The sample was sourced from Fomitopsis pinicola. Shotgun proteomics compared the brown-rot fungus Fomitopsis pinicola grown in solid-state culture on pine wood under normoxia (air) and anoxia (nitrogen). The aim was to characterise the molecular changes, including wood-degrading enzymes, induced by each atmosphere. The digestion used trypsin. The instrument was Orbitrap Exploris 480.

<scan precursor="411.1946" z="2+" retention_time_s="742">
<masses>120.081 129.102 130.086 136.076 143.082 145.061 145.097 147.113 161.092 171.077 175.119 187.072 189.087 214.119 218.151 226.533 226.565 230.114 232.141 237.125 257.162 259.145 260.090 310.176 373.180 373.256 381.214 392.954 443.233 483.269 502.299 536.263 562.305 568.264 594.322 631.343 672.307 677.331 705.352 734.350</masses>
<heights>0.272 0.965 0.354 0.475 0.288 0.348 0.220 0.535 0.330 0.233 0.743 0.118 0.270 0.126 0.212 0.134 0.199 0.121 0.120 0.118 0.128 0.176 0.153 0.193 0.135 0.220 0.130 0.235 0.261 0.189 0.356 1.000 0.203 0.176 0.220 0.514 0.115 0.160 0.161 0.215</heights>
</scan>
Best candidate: SGDAC[+57.0215]IAK
Confidence: 0.99
Mods: carbamidomethylation on C5; Molecular formula: C32H56N10O13S; Precursor mass error: -0.3 ppm; Matched intensity: 28%; Bond coverage: 5 of 7
Fragment annotation: y1-H2O 129.102, y1-NH3 130.086, b2 145.061, y1 147.113, y2 218.151, b3 260.090, y5 562.305, y6 677.331, y7 734.350